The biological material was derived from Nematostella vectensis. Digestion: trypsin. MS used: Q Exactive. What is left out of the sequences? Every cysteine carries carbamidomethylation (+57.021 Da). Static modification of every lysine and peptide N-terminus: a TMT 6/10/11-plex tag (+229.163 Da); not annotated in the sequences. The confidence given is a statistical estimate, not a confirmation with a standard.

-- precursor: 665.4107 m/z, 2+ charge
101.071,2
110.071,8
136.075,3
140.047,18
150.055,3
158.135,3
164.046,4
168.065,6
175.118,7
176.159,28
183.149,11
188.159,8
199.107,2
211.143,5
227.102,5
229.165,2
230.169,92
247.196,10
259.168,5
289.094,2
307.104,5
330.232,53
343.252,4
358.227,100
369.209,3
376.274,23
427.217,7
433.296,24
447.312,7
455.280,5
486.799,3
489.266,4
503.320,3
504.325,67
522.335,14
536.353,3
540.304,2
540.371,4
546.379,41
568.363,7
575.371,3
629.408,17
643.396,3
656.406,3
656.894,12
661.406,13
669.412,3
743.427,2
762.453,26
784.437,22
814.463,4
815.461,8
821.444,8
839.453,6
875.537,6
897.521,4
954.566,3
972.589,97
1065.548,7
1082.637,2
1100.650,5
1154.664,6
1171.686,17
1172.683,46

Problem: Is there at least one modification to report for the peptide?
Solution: Nope.

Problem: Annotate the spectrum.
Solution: 376.27 is y1, 433.30 is y2, 546.38 is y3, 661.41 is y4, 762.45 is y5, 875.54 is y6, 972.59 is y7, 486.80 is y7++, 358.23 is b1, 455.28 is b2, 568.36 is b3, 669.41 is b4, 784.44 is b5, 897.52 is b6, 643.40 is y4-H2O, 330.23 is a1, 540.37 is a3, 656.41 is p-H2O++, 656.89 is p-NH3++, 183.15 is int(PI-CO), 211.14 is int(PI), 427.22 is int(PITD), 540.30 is int(PITDL), 101.07 is Q immonium, 230.17 is intact tag

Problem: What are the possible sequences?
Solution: QPITDLGK (very high)

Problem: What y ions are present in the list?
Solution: y1, y2, y3, y4, y5, y6 and y7.

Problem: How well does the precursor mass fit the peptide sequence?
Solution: With a calculated m/z of 665.4107, the error comes to -0.1 ppm.

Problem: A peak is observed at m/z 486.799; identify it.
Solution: Peak m/z 486.799 -> y7++: the last 7 residues (PITDLGK), charge 2+.